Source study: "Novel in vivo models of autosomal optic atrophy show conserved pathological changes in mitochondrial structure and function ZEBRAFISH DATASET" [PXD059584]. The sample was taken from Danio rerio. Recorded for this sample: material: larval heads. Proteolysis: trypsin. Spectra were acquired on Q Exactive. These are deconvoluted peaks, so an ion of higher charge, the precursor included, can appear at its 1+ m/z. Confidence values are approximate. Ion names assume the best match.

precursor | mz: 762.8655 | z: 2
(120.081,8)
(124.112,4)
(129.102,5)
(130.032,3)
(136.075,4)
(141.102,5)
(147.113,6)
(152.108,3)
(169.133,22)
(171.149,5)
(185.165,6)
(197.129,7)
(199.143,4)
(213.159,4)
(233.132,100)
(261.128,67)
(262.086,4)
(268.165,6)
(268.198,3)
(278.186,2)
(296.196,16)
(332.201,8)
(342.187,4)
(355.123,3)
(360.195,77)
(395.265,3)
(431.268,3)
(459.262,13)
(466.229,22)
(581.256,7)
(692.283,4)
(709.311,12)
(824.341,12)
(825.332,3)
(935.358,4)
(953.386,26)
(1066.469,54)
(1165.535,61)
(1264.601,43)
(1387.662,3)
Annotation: y1 +K (147.113), y4 +GFD (466.229), y5 +D (581.256), y6 +Q (709.311), y7 +D (824.341), y8 +E (953.386), y9 +I (1066.469), y10 +V (1165.535), y11 +V (1264.601), b2 +M[+15.9949]I (261.128), b3 +V (360.195), b4 +V (459.262), y1-H2O (129.102), y6-NH3 (692.283), b2-CH4SO (197.129), b3-CH4SO (296.196), b3-H2O (342.187), b4-CH4SO (395.265), a2 (233.132), a3 (332.201), a4 (431.268), VV-CO internal (171.149), IV-CO internal (185.165), VV internal (199.143), IV internal (213.159), immonium F (120.081)
Top candidate: M[+15.9949]IVVIEDQDGFDK
Chance of being right: 0.99
Lower-ranked matches: none close
Bonds covered: 9 of 12
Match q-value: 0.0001
Protein match: Thioredoxin (txna, Q7ZUI4)
Residues: 1-13
Neutral mass: 1523.716 Da
Stretches of unproven order: M1-I2, G10-D12